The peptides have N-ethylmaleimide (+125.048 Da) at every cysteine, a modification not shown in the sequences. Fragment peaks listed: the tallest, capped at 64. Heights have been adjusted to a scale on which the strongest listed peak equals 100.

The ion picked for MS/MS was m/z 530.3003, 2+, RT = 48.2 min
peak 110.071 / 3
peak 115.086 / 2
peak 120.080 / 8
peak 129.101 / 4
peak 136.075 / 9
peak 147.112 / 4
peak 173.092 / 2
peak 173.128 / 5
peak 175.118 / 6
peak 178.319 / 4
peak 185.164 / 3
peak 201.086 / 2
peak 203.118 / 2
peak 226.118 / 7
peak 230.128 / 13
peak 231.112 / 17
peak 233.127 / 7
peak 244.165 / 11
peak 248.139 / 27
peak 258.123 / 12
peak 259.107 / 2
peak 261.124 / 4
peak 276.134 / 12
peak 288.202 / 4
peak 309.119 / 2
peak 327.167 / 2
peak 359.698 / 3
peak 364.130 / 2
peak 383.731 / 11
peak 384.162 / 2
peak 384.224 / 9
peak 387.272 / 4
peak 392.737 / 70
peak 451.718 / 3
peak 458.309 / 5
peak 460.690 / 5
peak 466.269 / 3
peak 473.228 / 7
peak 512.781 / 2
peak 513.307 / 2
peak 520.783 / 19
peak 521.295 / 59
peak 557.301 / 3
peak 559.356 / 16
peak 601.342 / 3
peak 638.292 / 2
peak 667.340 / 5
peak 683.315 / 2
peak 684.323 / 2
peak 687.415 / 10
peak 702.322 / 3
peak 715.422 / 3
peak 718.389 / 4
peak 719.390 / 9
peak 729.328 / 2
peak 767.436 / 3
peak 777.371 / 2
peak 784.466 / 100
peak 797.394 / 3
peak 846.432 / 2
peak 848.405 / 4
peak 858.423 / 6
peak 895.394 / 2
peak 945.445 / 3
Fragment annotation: 175.118: y1 +R | 288.202: y2 +L | 387.272: y3 +V | 458.309: y4 +A | 559.356: y5 +T | 687.415: y6 +Q | 784.466: y7 +P | 392.737: y7++ | 466.269: y8++ +F | 276.134: b2 +QF | 767.436: y7-NH3 | 383.731: y7-H2O++ | 384.224: y7-NH3++ | 258.123: b2-H2O | 259.107: b2-NH3 | 248.139: a2 | 521.295: precursor-H2O++ | 173.092: int. TA | 226.118: int. PQ | 327.167: int. PQT | 120.080: F immonium
Peptide: QFPQTAVLR (99%)
Modified residues: none
Error: -1.2 ppm
Share of listed intensity explained: 66%
Bonds covered: 8 of 8
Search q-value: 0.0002
Order taken from the database: none

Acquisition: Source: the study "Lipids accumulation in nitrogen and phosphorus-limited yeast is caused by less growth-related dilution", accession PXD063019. Species listed for the study: Yarrowia lipolytica and Rhodotorula toruloides. The sample: strain: IFO0880; material: cells; method: label-free data-dependent acquisition, Orbitrap Fusion Lumos. The protease here was trypsin. The technique used to fragment the peptides was HCD.